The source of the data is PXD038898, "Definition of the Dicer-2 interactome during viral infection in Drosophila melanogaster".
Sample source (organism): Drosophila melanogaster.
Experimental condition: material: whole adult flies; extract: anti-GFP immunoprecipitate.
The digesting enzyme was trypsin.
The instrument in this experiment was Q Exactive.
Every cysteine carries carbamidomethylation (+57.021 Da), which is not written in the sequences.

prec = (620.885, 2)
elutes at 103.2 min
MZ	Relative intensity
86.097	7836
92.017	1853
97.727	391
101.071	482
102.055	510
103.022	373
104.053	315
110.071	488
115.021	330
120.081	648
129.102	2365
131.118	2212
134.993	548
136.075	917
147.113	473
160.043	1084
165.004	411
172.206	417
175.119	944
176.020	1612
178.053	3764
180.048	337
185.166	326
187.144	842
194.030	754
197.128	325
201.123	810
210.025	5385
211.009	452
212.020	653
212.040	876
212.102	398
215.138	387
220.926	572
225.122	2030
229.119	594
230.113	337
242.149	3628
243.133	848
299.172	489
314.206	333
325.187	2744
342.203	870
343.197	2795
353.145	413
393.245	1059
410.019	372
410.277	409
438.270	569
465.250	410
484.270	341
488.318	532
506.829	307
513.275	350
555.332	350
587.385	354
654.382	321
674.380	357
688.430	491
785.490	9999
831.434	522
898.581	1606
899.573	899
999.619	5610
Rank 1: LQTLPTVTLVR
Probability correct: 99%
Other contenders: none close
Modified residues: none | Chemical formula: C56H101N15O16 | Theoretical neutral mass: 1239.7551 Da | Explained intensity: 54%
Fragment assignments: 175.119 is y1 | 488.318 is y4 | 587.385 is y5 | 688.430 is y6 | 785.490 is y7 | 393.245 is y7^2 | 999.619 is y9 | 242.149 is b2 | 343.197 is b3 | 654.382 is b6 | 555.332 is y10-H2O^2 | 225.122 is b2-NH3 | 325.187 is b3-H2O | 438.270 is b4-H2O | 187.144 is int TL-CO | 197.128 is int TL-H2O | 201.123 is int TV | 212.102 is int QT-H2O | 215.138 is int TL | 230.113 is int QT | 314.206 is int VTL | 86.097 is immonium L/I | 101.071 is immonium Q